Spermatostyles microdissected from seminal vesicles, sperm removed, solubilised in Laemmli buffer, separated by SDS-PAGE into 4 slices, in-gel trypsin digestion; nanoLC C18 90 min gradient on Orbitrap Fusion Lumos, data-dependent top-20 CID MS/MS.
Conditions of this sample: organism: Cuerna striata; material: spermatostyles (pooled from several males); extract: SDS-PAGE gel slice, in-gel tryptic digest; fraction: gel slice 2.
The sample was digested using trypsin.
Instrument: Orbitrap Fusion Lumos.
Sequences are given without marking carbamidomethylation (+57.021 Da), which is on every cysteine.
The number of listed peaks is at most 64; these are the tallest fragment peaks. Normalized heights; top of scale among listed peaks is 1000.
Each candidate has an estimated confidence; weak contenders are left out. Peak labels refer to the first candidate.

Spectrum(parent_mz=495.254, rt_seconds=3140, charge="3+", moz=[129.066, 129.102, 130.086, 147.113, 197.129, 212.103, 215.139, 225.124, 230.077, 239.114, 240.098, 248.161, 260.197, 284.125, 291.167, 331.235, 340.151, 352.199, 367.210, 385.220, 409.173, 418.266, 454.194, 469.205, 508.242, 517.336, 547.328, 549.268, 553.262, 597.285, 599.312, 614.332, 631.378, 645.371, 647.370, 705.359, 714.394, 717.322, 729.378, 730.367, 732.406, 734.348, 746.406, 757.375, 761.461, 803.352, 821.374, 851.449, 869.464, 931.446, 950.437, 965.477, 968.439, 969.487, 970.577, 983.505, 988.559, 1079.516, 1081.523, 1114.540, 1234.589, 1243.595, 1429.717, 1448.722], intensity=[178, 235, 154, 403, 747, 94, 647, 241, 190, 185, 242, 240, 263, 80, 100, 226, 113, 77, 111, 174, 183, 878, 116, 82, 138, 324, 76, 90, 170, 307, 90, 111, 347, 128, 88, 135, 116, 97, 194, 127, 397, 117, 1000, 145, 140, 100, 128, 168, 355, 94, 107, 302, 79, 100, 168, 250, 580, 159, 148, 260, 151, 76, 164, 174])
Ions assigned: y(1)+ +K (147.11) | y(2)+ +T (248.16) | y(3)+ +H (385.22) | y(5)+ +FI (645.37) | y(6)+ +S (732.41) | y(7)+ +H (869.46) | y(8)+ +N (983.51) | y(9)+ +M (1114.54) | y(1)-H2O+ (129.10) | y(1)-NH3+ (130.09) | y(3)-H2O+ (367.21) | y(6)-H2O+ (714.39) | y(7)-H2O+ (851.45) | y(9)-NH3++ (549.27) | b(2)-H2O+ (239.11) | b(2)-NH3+ (240.10) | b(3)-H2O+ (352.20) | b(5)-H2O+ (597.29) | b(6)-H2O+ (734.35) | b(7)-H2O+ (821.37) | b(8)-H2O+ (968.44) | b(9)-H2O+ (1081.52)
Peptide: QQLMNHSFIHTK
Chance of being right: 0.99
Modifications: none
Bond coverage: 8 of 11
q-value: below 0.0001
Measured neutral mass: 1482.740 Da
Order not shown by the fragments: Q1-L3, F8-I9